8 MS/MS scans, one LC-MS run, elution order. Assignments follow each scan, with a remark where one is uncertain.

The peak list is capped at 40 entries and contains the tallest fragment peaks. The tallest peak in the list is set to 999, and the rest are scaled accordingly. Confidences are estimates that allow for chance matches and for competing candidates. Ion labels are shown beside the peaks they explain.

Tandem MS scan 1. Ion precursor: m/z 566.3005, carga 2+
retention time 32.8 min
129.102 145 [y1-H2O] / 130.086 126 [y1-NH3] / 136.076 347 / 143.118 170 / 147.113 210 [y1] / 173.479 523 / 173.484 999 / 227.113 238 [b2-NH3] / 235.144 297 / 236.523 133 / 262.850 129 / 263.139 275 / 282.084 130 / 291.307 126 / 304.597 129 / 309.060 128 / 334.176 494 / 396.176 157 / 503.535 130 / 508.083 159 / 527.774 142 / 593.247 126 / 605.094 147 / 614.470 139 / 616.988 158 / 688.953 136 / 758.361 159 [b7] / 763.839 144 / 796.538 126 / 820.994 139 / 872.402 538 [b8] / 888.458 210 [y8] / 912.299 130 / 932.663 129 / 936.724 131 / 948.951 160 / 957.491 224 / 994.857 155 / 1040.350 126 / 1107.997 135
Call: SRPSIGC[Carbamidomethyl]NIK (prob. 0.85)

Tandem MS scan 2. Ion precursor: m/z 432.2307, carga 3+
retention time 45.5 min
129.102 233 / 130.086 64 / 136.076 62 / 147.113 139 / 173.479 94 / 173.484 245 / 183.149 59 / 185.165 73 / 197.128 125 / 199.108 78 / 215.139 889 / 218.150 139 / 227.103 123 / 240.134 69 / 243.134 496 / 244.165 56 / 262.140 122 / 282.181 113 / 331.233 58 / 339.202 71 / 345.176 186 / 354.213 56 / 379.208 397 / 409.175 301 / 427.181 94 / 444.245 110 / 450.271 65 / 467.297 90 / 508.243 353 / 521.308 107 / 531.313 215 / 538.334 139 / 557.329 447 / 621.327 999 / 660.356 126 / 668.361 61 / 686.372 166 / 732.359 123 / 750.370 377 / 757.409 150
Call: not identified
Part of the spectrum fits: KQPLAPEAEIAK/3 at m/z 432.25, with y1 147.11, y2 218.15, y3 331.23, b3 354.21, b4 467.30, y5 531.31, b5 538.33, y6 660.36, y7 757.41

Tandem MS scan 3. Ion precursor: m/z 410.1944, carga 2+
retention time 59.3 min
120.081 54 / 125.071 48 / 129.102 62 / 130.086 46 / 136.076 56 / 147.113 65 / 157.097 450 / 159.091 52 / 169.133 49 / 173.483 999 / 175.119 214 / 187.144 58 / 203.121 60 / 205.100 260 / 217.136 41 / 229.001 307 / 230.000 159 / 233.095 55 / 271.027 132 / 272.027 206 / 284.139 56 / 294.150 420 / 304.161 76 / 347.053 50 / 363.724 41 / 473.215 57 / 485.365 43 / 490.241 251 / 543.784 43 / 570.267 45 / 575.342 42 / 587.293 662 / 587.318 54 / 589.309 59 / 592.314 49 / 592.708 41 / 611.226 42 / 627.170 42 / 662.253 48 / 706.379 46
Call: no confident match

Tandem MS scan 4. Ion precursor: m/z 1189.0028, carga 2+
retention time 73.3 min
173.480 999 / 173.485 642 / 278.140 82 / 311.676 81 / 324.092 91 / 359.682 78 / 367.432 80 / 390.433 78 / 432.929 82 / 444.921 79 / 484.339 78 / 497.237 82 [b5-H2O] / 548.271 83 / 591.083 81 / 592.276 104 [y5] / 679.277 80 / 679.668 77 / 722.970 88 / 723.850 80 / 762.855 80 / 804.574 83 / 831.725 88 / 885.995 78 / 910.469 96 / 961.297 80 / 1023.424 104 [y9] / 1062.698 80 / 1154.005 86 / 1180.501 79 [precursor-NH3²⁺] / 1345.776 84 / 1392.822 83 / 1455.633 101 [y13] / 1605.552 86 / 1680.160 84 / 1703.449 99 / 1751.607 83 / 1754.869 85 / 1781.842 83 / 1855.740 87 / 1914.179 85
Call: GINTEEDYPYTAMDGQC[Carbamidomethyl]DVAK (prob. 0.60)

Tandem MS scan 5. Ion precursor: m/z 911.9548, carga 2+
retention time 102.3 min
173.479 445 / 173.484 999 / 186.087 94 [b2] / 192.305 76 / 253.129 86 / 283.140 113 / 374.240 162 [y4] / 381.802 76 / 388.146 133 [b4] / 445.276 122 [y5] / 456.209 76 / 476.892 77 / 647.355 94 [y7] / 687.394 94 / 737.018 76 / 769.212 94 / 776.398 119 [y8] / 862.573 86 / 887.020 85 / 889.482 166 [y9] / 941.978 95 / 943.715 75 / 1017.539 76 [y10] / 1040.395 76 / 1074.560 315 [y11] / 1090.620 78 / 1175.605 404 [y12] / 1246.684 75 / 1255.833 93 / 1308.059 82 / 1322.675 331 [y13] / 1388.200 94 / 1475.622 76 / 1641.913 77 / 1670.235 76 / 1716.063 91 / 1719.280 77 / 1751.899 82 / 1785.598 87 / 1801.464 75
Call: ANSDLFTGQLEMAAGGIK (prob. 0.99)

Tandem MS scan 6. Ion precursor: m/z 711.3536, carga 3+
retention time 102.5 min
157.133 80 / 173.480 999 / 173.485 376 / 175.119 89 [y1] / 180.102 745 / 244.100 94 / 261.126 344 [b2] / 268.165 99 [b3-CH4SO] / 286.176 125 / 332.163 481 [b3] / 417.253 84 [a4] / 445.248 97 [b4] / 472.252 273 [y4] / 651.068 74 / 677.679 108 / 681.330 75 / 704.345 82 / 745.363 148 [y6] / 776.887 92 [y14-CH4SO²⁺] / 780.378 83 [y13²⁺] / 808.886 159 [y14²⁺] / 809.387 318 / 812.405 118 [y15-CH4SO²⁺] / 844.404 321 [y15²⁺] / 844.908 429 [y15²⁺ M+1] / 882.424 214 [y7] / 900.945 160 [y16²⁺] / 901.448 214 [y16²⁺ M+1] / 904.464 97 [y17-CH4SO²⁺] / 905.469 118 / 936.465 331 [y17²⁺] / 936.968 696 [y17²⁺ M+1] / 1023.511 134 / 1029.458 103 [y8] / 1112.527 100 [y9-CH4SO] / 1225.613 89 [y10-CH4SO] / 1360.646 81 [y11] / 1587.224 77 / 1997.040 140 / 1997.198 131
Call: LM[Oxidation]ALAGAQALFM[Oxidation]HC[Carbamidomethyl]LPAER (prob. 0.99)

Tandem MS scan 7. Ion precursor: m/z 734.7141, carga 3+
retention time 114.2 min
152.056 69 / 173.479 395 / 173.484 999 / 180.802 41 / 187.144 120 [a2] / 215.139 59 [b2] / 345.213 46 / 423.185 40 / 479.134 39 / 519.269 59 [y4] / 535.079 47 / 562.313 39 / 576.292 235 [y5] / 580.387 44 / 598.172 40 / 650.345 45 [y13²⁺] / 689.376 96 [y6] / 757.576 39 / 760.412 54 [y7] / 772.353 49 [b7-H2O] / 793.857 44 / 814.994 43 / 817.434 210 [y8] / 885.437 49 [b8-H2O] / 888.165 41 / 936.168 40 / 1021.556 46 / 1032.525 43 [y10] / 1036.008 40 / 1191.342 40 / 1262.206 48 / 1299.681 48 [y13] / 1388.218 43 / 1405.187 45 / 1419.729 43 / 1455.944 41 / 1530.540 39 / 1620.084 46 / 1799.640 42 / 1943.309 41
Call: TLSIDEMLPAVSQGAIGIAC[Carbamidomethyl]R (prob. 0.90)

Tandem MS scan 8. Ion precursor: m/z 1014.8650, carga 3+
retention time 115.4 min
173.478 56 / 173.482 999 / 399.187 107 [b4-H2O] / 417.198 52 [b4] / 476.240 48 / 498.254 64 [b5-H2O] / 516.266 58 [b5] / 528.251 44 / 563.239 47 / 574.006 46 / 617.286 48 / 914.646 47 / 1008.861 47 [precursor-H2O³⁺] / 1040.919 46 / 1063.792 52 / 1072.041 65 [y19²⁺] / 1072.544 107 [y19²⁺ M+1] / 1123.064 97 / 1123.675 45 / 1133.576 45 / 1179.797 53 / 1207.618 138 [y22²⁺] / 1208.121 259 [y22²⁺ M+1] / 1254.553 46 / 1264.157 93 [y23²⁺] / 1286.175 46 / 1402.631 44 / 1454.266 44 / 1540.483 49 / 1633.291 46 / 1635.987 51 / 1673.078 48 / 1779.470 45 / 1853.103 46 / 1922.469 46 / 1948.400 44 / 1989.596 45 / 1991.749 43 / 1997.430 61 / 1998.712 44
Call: VDTTVLGLTPEEAAEKPYIASMGIYVFK (prob. 0.60)

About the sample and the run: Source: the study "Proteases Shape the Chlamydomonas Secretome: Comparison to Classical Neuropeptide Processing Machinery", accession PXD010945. Biological source: Chlamydomonas reinhardtii. Experimental condition: material: soluble secretome of mating gametes; extract: SDS-PAGE gel slice, tryptic digest. Peptides were generated by digestion with trypsin. MS2 spectra: HCD, acquired on Orbitrap Fusion.